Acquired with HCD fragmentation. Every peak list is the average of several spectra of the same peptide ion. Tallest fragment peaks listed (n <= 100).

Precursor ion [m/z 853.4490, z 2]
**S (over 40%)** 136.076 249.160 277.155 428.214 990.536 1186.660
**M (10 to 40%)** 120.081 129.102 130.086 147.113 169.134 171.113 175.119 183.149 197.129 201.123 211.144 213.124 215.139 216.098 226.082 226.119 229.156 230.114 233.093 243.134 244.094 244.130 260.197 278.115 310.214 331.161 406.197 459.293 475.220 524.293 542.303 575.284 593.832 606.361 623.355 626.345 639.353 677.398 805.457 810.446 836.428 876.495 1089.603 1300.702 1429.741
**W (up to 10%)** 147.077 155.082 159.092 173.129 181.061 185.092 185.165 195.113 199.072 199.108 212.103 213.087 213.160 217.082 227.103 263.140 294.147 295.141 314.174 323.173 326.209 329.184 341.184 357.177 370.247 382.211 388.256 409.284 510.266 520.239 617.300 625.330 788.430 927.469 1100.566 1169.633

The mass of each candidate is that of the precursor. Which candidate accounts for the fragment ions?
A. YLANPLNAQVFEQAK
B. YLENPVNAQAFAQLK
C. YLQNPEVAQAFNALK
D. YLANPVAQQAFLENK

Answer: B

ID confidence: 99%
Annotated peaks: 136.076 imm Y, 249.160 a2, 1186.660 y11, 990.536 y9, 277.155 b2, 169.134 internal-PV-CO, 147.113 y1, 129.102 y1-H2O, 120.081 imm F, 876.495 y8, 677.398 y6, 244.094 internal-EN, 459.293 y4, 593.832 y11²⁺, 197.129 internal-PV, 215.139 internal-LE-CO, 260.197 y2, 216.098 internal-EN-CO, 805.457 y7, 606.361 y5, 406.197 b3, 1429.741 y13, 226.082 internal-EN-H2O, 1300.702 y12, 130.086 y1-NH3, 243.134 internal-LE, 1089.603 y10, 212.103 internal-NP, 520.239 b4, 788.430 y7-NH3, 388.256 y3, 357.177 internal-LEN, 382.211 internal-PVNA, 510.266 internal-PVNAQ, 1169.633 y11-NH3, 370.247 y3-H2O